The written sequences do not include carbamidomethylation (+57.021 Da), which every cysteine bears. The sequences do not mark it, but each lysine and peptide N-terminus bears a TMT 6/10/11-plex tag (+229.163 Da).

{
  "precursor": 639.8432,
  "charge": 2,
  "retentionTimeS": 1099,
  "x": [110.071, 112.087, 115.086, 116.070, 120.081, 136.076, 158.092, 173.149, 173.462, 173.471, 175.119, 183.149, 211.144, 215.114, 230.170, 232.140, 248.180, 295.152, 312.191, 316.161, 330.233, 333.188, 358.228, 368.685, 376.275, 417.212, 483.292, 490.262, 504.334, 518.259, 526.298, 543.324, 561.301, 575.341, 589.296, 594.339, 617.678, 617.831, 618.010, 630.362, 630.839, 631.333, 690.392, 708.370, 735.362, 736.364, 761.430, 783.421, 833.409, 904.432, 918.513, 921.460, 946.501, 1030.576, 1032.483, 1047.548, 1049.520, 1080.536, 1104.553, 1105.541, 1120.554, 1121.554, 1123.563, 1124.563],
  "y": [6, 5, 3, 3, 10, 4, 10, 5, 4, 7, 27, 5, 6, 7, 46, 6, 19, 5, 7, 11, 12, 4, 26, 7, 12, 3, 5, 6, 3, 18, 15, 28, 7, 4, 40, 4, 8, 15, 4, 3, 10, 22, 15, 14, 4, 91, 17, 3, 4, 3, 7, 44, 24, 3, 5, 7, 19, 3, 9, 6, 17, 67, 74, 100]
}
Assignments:
175.119 → y(1) +R
232.140 → y(2) +G
333.188 → y(3) +T
543.324 → y(5) +PL
690.392 → y(6) +F
761.430 → y(7) +A
921.460 → y(8) +C
358.228 → b(1) +Q
518.259 → b(2) +C
589.296 → b(3) +A
736.364 → b(4) +F
833.409 → b(5) +P
946.501 → b(6) +L
1047.548 → b(7) +T
158.092 → y(1)-NH3
215.114 → y(2)-NH3
316.161 → y(3)-NH3
526.298 → y(5)-NH3
904.432 → y(8)-NH3
330.233 → a(1)
490.262 → a(2)
561.301 → a(3)
708.370 → a(4)
630.839 → p-H2O++
631.333 → p-NH3++
183.149 → int(PL-CO)
211.144 → int(PL)
312.191 → int(PLT)
112.087 → R-NH3 immonium
120.081 → F immonium
230.170 → tag ion
ID: QCAFPLTGR
Conf.: confident, 99%
Modifications: only the fixed ones
Chemical formula: C53[13C]4H92N15[15N]O15S
Calculated monoisotopic mass: 1277.6753 Da
Bonds covered: 8 of 8
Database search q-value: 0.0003
Protein match: Succinyl-CoA:3-ketoacid-coenzyme A transferase (CTHT_0017510, G0S2K1)
Residues: 462-470
Organism: Chaetomium thermophilum
Residues the ladder does not order: none

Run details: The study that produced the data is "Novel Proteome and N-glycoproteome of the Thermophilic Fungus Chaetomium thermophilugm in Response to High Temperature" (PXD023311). The biological source of the sample is Thermochaetoides thermophila. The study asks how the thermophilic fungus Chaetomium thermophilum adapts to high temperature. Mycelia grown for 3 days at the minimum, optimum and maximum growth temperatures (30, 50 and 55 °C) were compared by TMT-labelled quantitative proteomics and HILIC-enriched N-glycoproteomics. Sample conditions: strain: CGMCC 3.17990; material: mycelium; medium: CCM medium; time: 3 days growth; temperature: 30, 50 and 55 °C mixed in one TMT set; fraction: 6. Protein digestion was performed with trypsin. Mass spectrometer: Q Exactive Plus. Fragmentation method: HCD.